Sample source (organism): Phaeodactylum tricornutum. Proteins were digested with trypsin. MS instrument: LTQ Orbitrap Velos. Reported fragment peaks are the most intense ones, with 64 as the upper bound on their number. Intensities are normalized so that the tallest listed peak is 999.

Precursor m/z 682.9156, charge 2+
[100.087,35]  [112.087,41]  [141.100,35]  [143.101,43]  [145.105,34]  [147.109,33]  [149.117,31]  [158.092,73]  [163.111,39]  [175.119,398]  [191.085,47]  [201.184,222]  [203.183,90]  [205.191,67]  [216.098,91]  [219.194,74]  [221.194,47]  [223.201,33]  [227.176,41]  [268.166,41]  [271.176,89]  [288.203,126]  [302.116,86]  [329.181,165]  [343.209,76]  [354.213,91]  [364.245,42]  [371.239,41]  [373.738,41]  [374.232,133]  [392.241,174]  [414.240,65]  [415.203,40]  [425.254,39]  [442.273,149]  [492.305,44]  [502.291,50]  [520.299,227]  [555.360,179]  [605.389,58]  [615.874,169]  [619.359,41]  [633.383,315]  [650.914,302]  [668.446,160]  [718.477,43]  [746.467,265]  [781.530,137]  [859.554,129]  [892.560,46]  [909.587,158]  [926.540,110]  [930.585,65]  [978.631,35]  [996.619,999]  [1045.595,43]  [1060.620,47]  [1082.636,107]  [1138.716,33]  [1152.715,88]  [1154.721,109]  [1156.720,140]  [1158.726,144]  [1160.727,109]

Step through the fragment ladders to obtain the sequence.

Precursor neutral mass is 1363.817 Da (m/z 682.9156, charge state 2+).

y-ion series, C-terminus onward, starting at 19.018 (water plus a proton):
y1 175.119: +156.101 = R
y2 288.203: +113.084 = L/I
y ion 619.359: +331.156 = unidentified residues
Final y -> MH+: 745.46 = unidentified residues

b series, N-terminal end first, starting from the mass of a proton (1.007):
b1 392.241: +391.234 = S with the terminal +304.21
b2 520.299: +128.058 = Q
b3 633.383: +113.084 = L/I
b4 746.467: +113.084 = L/I
b5 859.554: +113.087 = L/I
b6 930.585: +71.031 = A
From the end of the b ladder to the whole peptide (MH+, less water): 416.23 = unidentified residues

From b 930.585, y 288.203 and the neutral mass: 147.04 = M(+15.99)

[iTRAQ8plex]-SQLILAM[Oxidation]LR, calculated mass 1363.816 Da, is the peptide that was matched. The mass differences alone cannot distinguish L from I.

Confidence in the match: very strong, 99%
Assignments: {"y1": 175.119, "y2": 288.203, "y5": 619.359, "b1": 392.241, "b2": 520.299, "b3": 633.383, "b4": 746.467, "b5": 859.554, "b6": 930.585, "y1-NH3": 158.092, "y2-NH3": 271.176, "y3-CH4SO": 371.239, "y4-CH4SO": 442.273, "y5-CH4SO": 555.360, "y6-CH4SO": 668.446, "y7-CH4SO": 781.530, "y8-CH4SO": 909.587, "b2-H2O": 502.291, "a1": 364.245, "a2": 492.305, "a3": 605.389, "a4": 718.477, "parent-CH4SO++": 650.914, "imm(R-NH3)": 112.087}